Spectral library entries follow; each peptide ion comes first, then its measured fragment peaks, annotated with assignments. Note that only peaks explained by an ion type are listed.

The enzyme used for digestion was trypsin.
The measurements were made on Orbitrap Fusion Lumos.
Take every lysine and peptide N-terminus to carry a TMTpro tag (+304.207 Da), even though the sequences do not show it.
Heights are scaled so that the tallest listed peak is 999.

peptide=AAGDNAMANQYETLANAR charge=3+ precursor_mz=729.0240
<peaks>
  Peak: 804.417, Intensity: 999 b6
  Peak: 733.379, Intensity: 658 b5
  Peak: 937.471, Intensity: 511 y8
  Peak: 774.409, Intensity: 488 y7
  Peak: 619.336, Intensity: 460 b4
  Peak: 645.367, Intensity: 351 y6
  Peak: 431.235, Intensity: 259 y4
  Peak: 376.251, Intensity: 231 b1
  Peak: 447.288, Intensity: 230 b2
  Peak: 935.457, Intensity: 214 b7
  Peak: 1179.574, Intensity: 174 y10
  Peak: 1250.611, Intensity: 149 y11
  Peak: 504.310, Intensity: 130 b3
  Peak: 1006.493, Intensity: 125 b8
  Peak: 544.319, Intensity: 123 y5
  Peak: 1048.509, Intensity: 120 y9-NH3
  Peak: 360.198, Intensity: 116 y3
  Peak: 1065.534, Intensity: 113 y9
  Peak: 1234.587, Intensity: 82 y11-NH3 M+1
  Peak: 243.108, Intensity: 79 int NQ
  Peak: 175.119, Intensity: 78 y1
  Peak: 1233.584, Intensity: 73 y11-NH3
  Peak: 1162.547, Intensity: 60 y10-NH3
  Peak: 186.087, Intensity: 57 int NA
  Peak: 756.400, Intensity: 57 y7-H2O
  Peak: 246.156, Intensity: 56 y2
  Peak: 343.172, Intensity: 51 y3-NH3
  Peak: 1120.537, Intensity: 48 b9
  Peak: 705.384, Intensity: 47 a5
  Peak: 786.406, Intensity: 39 b6-H2O
  Peak: 920.453, Intensity: 38 y8-NH3
  Peak: 287.099, Intensity: 37 int GDN
  Peak: 358.136, Intensity: 37 int AGDN
  Peak: 230.077, Intensity: 36 int DN
  Peak: 314.145, Intensity: 35 int ANQ
  Peak: 918.426, Intensity: 34 b7-NH3
  Peak: 414.210, Intensity: 34 y4-NH3
  Peak: 907.462, Intensity: 33 a7
  Peak: 1381.655, Intensity: 30 y12
  Peak: 203.085, Intensity: 30 int AM
  Peak: 1047.520, Intensity: 30 y9-H2O
  Peak: 524.263, Intensity: 26 y9-H2O 2+
</peaks>
Probability correct: 99%

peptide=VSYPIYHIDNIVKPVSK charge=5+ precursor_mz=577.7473
<peaks>
  Peak: 538.351, Intensity: 999 y2
  Peak: 583.890, Intensity: 645 y5 2+
  Peak: 753.898, Intensity: 636 b10 2+
  Peak: 734.471, Intensity: 435 y4
  Peak: 582.821, Intensity: 387 b7 2+
  Peak: 305.214, Intensity: 382 tag ion
  Peak: 696.876, Intensity: 380 b9 2+
  Peak: 810.439, Intensity: 365 b11 2+
  Peak: 367.740, Intensity: 342 y4 2+
  Peak: 654.376, Intensity: 312 b3
  Peak: 169.133, Intensity: 272 int PV-CO
  Peak: 864.513, Intensity: 270 b5
  Peak: 1027.576, Intensity: 263 b6
  Peak: 136.075, Intensity: 248 imm Y
  Peak: 718.086, Intensity: 248 b13 3+ M+1
  Peak: 491.315, Intensity: 211 b2
  Peak: 451.319, Intensity: 202 y1
  Peak: 110.071, Intensity: 196 imm H
  Peak: 637.420, Intensity: 187 y3
  Peak: 639.362, Intensity: 143 b8 2+
  Peak: 717.754, Intensity: 127 b13 3+
  Peak: 197.128, Intensity: 117 int PV
  Peak: 404.282, Intensity: 117 b1
  Peak: 532.377, Intensity: 115 int VK
  Peak: 473.302, Intensity: 97 b2-H2O
  Peak: 358.732, Intensity: 67 y4-H2O 2+
  Peak: 301.129, Intensity: 64 int YH
  Peak: 859.971, Intensity: 51 b12 2+
  Peak: 273.134, Intensity: 29 int YH-CO
</peaks>
Probability correct: 99%

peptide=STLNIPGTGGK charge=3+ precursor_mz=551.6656
<peaks>
  Peak: 720.419, Intensity: 999 b4
  Peak: 565.361, Intensity: 311 y3
  Peak: 820.482, Intensity: 297 y6
  Peak: 606.376, Intensity: 256 b3
  Peak: 410.745, Intensity: 253 y6 2+
  Peak: 723.430, Intensity: 240 y5
  Peak: 833.503, Intensity: 232 b5
  Peak: 401.740, Intensity: 218 y6-H2O 2+
  Peak: 493.293, Intensity: 214 b2
  Peak: 508.341, Intensity: 151 y2
  Peak: 666.409, Intensity: 128 y4
  Peak: 692.426, Intensity: 120 a4
  Peak: 353.214, Intensity: 98 y5-H2O 2+
  Peak: 451.318, Intensity: 97 y1
  Peak: 805.508, Intensity: 89 a5
  Peak: 155.081, Intensity: 81 int PG
  Peak: 802.472, Intensity: 74 y6-H2O
  Peak: 392.245, Intensity: 65 b1
  Peak: 705.420, Intensity: 61 y5-H2O
  Peak: 475.282, Intensity: 59 b2-H2O
  Peak: 256.129, Intensity: 58 int PGT
  Peak: 578.383, Intensity: 49 a3
  Peak: 324.703, Intensity: 40 y4-H2O 2+
  Peak: 588.367, Intensity: 37 b3-H2O
  Peak: 305.213, Intensity: 36 tag ion
  Peak: 228.134, Intensity: 31 int LN
  Peak: 648.399, Intensity: 27 y4-H2O
  Peak: 313.149, Intensity: 22 int PGTG
  Peak: 238.118, Intensity: 19 int PGT-H2O
  Peak: 159.076, Intensity: 18 int GT
  Peak: 333.709, Intensity: 16 y4 2+
  Peak: 465.300, Intensity: 16 a2
  Peak: 702.407, Intensity: 15 b4-H2O
</peaks>
Probability correct: 99%

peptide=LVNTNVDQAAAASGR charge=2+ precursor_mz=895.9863
<peaks>
  Peak: 731.378, Intensity: 999 y8
  Peak: 418.298, Intensity: 612 b1
  Peak: 1373.676, Intensity: 469 y14
  Peak: 1274.604, Intensity: 447 y13
  Peak: 517.366, Intensity: 338 b2
  Peak: 887.474, Intensity: 304 prec-NH3 2+
  Peak: 1060.594, Intensity: 262 b7
  Peak: 390.303, Intensity: 231 a1
  Peak: 305.214, Intensity: 177 tag ion
  Peak: 1160.560, Intensity: 152 y12
  Peak: 631.410, Intensity: 151 b3
  Peak: 886.978, Intensity: 150 prec-H2O 2+
  Peak: 846.499, Intensity: 142 b5
  Peak: 1059.518, Intensity: 141 y11
  Peak: 846.403, Intensity: 139 y9
  Peak: 714.350, Intensity: 100 y8-NH3
  Peak: 461.246, Intensity: 94 y5
  Peak: 945.465, Intensity: 91 y10
  Peak: 532.282, Intensity: 91 y6
  Peak: 603.318, Intensity: 81 y7
  Peak: 1259.692, Intensity: 79 b9
  Peak: 390.209, Intensity: 76 y4
  Peak: 1257.579, Intensity: 72 y13-NH3
  Peak: 732.456, Intensity: 67 b4
  Peak: 1188.647, Intensity: 67 b8
  Peak: 1330.727, Intensity: 65 b10
  Peak: 713.367, Intensity: 52 y8-H2O
  Peak: 489.371, Intensity: 50 a2
  Peak: 1043.567, Intensity: 41 b7-NH3
  Peak: 1042.486, Intensity: 38 y11-NH3
  Peak: 302.145, Intensity: 37 y3-NH3
  Peak: 1401.760, Intensity: 34 b11
  Peak: 319.172, Intensity: 32 y3
  Peak: 373.183, Intensity: 27 y4-NH3
  Peak: 818.509, Intensity: 26 a5
</peaks>
Probability correct: 99%

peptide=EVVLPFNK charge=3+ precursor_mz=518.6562
<peaks>
  Peak: 632.392, Intensity: 999 b3
  Peak: 533.324, Intensity: 771 b2
  Peak: 565.362, Intensity: 531 y2
  Peak: 745.476, Intensity: 344 b4
  Peak: 434.256, Intensity: 313 b1
  Peak: 712.430, Intensity: 309 y3
  Peak: 451.319, Intensity: 262 y1
  Peak: 217.133, Intensity: 253 int PF-CO
  Peak: 809.482, Intensity: 198 y4
  Peak: 405.245, Intensity: 132 y4 2+
  Peak: 305.214, Intensity: 112 tag ion
  Peak: 604.397, Intensity: 111 a3
  Peak: 505.329, Intensity: 84 a2
  Peak: 245.128, Intensity: 70 int PF
  Peak: 548.334, Intensity: 66 y2-NH3
  Peak: 717.482, Intensity: 46 a4
  Peak: 120.081, Intensity: 40 imm F
  Peak: 406.262, Intensity: 37 a1
  Peak: 359.170, Intensity: 33 int PFN
  Peak: 695.404, Intensity: 22 y3-NH3
  Peak: 183.149, Intensity: 20 int LP-CO
  Peak: 396.731, Intensity: 19 y4-NH3 2+
  Peak: 211.143, Intensity: 18 int LP
  Peak: 356.719, Intensity: 16 y3 2+
  Peak: 792.455, Intensity: 15 y4-NH3
</peaks>
Probability correct: 99%

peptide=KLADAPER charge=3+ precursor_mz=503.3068
<peaks>
  Peak: 472.250, Intensity: 999 y4
  Peak: 518.835, Intensity: 378 b4 2+
  Peak: 175.118, Intensity: 184 y1
  Peak: 554.354, Intensity: 149 b5 2+
  Peak: 384.187, Intensity: 112 y3-NH3
  Peak: 369.261, Intensity: 74 b1 2+
  Peak: 401.214, Intensity: 71 y3
  Peak: 667.398, Intensity: 59 b7 2+
  Peak: 771.394, Intensity: 52 y7
  Peak: 455.222, Intensity: 52 y4-NH3
  Peak: 425.804, Intensity: 50 b2 2+
  Peak: 305.215, Intensity: 41 tag ion
  Peak: 587.278, Intensity: 31 y5
</peaks>
Probability correct: 99%